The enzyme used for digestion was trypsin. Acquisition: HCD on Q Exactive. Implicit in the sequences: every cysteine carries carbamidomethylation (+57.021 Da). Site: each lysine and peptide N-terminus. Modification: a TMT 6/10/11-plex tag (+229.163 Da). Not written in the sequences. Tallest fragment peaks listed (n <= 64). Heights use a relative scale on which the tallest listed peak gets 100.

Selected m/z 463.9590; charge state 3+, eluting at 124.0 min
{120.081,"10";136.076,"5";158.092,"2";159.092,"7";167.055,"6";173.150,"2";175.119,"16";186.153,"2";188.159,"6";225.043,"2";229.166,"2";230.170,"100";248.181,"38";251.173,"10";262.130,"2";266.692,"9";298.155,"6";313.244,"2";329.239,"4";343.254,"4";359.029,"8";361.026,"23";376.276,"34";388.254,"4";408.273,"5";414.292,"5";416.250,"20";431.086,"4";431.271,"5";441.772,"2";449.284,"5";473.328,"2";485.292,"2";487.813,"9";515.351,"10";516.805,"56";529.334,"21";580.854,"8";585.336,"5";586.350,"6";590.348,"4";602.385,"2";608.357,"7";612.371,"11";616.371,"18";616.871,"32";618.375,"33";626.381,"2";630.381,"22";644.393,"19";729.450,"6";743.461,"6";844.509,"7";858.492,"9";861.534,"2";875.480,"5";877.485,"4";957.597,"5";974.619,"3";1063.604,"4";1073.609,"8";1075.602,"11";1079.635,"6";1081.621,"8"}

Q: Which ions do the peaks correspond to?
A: 159.092 immonium W; 230.170 whole tag; 266.692 y2++; 376.276 y1; 388.254 a1; 416.250 b1; 431.271 y5++; 487.813 y6++; 515.351 y2-NH3; 529.334 b2; 602.385 a3; 612.371 b3-H2O; 630.381 b3; 644.393 y3-NH3; 729.450 b4; 743.461 y4-NH3; 844.509 y5-NH3; 858.492 b5; 861.534 y5; 957.597 y6-NH3; 974.619 y6

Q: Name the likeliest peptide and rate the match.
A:
1) WLTVERK (99%)

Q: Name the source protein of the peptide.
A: RAD50-interacting protein 1 (RINT1, Q6NUQ1), residues 438 to 444.